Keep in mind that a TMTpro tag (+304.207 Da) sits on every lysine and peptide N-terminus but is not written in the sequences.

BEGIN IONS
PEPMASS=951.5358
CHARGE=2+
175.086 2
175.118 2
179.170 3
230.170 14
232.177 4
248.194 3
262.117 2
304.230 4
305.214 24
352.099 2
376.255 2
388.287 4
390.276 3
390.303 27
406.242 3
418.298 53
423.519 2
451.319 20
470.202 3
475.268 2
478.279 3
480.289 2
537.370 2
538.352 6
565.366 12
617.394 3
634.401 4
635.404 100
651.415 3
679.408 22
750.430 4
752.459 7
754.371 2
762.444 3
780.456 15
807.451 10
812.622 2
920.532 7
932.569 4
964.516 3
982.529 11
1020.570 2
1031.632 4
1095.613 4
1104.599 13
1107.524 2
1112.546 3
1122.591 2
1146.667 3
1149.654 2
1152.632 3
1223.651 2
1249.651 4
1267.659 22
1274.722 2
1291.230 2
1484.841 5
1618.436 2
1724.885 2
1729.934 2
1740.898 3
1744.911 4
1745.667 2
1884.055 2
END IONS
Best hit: IFNTW(ox)LGDPSK
Confidence: 90%
Chemical formula: C76[13C]14H138N16[15N]4O24; Intensity explained: 78%; From protein: 4-aminobutyrate aminotransferase, mitochondrial (Abat, P61922); Position in protein: 378-388; Taxon: Mus musculus; Measured neutral mass: 1901.057 Da; Order not shown by the fragments: none
Fragment assignments:
451.319 y1
538.352 y2
635.404 y3
750.430 y4
807.451 y5
920.532 y6
1223.651 y8
418.298 b1
565.366 b2
679.408 b3
780.456 b4
982.529 b5
1095.613 b6
1152.632 b7
1267.659 b8
617.394 y3-18
1104.599 y7-18
762.444 b4-18
964.516 b5-18
1249.651 b8-18
390.303 a1
537.370 a2
651.415 a3
752.459 a4
262.117 FN internal
305.214 tag ion

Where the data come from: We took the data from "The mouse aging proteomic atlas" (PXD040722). Source organism: Mus musculus. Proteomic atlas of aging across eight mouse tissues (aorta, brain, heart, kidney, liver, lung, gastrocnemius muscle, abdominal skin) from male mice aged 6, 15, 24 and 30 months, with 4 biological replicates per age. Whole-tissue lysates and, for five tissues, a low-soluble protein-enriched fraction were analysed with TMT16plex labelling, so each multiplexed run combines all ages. The sample: strain: C57BL/6J; genotype: wild type; mixed in run: ages 6, 15, 24 and 30 months. Protease used: trypsin. Instrument | Orbitrap Fusion Lumos.